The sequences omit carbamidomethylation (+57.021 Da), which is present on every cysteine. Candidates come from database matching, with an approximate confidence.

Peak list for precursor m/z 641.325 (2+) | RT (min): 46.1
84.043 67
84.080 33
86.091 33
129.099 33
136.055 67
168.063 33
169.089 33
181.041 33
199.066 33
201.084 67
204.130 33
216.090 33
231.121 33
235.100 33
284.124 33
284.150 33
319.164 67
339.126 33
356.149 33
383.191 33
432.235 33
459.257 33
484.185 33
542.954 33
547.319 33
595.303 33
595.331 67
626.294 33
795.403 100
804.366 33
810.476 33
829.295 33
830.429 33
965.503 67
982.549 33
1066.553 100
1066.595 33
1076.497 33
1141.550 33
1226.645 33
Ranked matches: {"SQTGIEAYLDGK": "99%"}
PTMs: none
Chemical formula: C55H88N14O21
Theoretical neutral mass: 1280.6248 Da
Share of listed intensity explained: 26%
Bonds covered: 6 of 11
Protein match: Flagellar hook protein FlgE (flgE, P50610)
Protein positions: 307-318
Neutral mass: 1280.635 Da
Order not shown by the fragments: S1-Q2, G4-I5, E6-A7, Y8-L9, G11-K12
Peaks accounted for: {"y7+": 795.40, "y10+": 1066.55, "y3+": 319.16, "y9+": 965.50, "immonium K-NH3": 84.08, "y2+": 204.13, "y5+": 595.30}

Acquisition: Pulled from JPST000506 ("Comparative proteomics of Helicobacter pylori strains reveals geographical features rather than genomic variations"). Recorded for this sample: organism: Helicobacter pylori. The proteins were cleaved with trypsin.